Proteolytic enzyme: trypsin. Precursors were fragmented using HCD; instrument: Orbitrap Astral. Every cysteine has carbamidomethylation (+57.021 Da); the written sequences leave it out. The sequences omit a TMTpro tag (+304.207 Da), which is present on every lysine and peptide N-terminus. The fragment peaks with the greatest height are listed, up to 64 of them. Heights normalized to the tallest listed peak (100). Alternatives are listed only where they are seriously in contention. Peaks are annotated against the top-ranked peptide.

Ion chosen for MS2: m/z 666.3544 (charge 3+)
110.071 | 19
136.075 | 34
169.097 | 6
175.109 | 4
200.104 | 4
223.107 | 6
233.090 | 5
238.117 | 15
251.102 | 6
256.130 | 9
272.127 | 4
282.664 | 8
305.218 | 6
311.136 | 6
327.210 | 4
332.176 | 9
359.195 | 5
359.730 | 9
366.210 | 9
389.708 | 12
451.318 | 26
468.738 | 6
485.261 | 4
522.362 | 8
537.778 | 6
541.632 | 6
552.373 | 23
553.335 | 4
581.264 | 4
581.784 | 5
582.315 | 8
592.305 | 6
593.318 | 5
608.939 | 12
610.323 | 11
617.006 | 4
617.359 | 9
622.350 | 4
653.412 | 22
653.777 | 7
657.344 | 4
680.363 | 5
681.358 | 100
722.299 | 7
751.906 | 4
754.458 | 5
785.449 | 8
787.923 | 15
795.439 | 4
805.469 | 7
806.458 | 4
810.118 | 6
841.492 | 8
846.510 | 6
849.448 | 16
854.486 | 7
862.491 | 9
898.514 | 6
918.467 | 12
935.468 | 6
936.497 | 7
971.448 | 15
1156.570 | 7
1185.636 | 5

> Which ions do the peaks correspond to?
451.318  y1 +K
552.373  y2 +T
653.412  y3 +T
327.210  y3^2+
754.458  y4 +T
841.492  y5 +S
898.514  y6 +G
610.323  b3 +M[+15.9949]AS
681.358  b4 +A
849.448  b6 +PA
1156.570  b9 +SYG
592.305  b3-H2O
617.359  b4-CH4SO
785.449  b6-CH4SO
918.467  b7-H2O
582.315  a3
169.097  internal AP
223.107  internal SY-CO
233.090  internal SY-H2O
238.117  internal SAP-H2O
251.102  internal SY
256.130  internal SAP
136.075  immonium Y

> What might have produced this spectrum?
{"M[+15.9949]ASAPASYGSTTTK": "99%"}